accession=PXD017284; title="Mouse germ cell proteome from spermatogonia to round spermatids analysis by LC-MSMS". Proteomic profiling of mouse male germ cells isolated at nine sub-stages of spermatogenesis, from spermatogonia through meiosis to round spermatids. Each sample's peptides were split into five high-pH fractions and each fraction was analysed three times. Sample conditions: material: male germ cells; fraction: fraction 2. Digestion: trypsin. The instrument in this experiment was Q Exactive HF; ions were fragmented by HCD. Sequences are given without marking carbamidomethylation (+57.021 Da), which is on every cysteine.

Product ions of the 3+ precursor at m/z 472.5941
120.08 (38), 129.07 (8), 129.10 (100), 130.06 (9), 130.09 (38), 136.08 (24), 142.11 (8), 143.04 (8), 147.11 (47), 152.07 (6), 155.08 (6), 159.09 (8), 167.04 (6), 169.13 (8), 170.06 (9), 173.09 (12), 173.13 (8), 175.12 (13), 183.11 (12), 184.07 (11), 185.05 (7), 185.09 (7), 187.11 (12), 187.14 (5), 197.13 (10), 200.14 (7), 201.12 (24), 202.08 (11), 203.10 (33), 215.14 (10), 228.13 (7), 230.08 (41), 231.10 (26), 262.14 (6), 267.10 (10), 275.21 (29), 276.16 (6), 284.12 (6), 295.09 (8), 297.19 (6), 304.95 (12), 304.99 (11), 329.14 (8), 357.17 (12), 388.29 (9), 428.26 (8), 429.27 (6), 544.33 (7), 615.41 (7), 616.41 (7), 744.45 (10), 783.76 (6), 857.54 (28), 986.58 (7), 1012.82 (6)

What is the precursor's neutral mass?
A neutral mass of 1414.760 Da follows from (m/z − 1.00728) × 3.

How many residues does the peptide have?
Length: 12 residues.

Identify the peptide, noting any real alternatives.
NDVTELENLIKK - 99%

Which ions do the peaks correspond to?
y1-H2O 129.10, y1 147.11, b2 230.08, y1-NH3 130.09, y2 275.21, y7 857.54, internal LEN 357.17, a2 202.08, y6 744.45, y3 388.29, b3 329.14, y8 986.58, y5 615.41, y7 2+ 429.27

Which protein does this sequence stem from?
Swi5-dependent recombination DNA repair protein 1 homolog (Sfr1, Q8BP27), residues 256 to 267.

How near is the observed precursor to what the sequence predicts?
Theoretical m/z 472.5962; mass error -4.4 ppm.

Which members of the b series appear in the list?
b2 and b3.